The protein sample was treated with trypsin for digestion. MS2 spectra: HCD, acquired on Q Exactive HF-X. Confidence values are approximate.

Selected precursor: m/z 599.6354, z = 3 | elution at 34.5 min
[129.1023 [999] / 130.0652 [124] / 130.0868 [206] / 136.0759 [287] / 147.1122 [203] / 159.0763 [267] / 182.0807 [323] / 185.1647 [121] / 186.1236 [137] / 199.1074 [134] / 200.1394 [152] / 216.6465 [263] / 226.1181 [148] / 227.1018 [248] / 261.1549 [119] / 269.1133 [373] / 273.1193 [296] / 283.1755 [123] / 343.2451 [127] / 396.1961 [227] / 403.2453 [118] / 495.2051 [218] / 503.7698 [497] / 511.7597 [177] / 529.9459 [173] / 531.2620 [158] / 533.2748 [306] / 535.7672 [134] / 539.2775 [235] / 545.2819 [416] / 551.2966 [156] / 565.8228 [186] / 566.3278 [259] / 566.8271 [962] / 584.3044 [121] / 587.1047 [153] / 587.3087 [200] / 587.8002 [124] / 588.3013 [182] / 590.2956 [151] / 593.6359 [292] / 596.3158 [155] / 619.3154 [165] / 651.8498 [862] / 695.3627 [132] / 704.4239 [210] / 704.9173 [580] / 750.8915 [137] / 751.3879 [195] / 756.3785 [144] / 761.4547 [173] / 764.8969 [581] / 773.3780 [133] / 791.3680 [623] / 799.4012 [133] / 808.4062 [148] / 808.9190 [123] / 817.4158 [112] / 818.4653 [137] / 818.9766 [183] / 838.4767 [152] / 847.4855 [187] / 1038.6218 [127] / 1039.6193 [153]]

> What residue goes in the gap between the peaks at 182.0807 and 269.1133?
Gap 87.0326: serine (S), residue mass 87.0320.

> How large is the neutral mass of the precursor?
It comes to 1795.884 Da, via (m/z − 1.00728) × 3.

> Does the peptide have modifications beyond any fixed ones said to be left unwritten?
The answer is no.

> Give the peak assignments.
ion	m/z
y1 +Y	182.0807
y2 +S	269.1133
y4 +PE	495.2051
y9^2	503.7698
b3 +RFV	403.2453
b5 +SE	619.3154
b7 +GD	791.3680
b10^2 +GGR	531.2620
b11^2 +L	587.8002
b12^2 +K	651.8498
b14^2 +PE	764.8969
b15^2 +S	808.4062
b14-17^2	756.3785
b15-18^2	799.4012
p-18^3	593.6359
imm. Y	136.0759

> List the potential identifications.
RFVSEGDGGRLKPESY (99%)

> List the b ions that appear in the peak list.
b3, b5, b7, b10, b11, b12, b14 and b15.

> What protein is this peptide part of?
Programmed cell death protein 4 (Pdcd4, Q61823), residues 454 to 469.

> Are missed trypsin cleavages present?
The peptide has 2, after R1 and R10.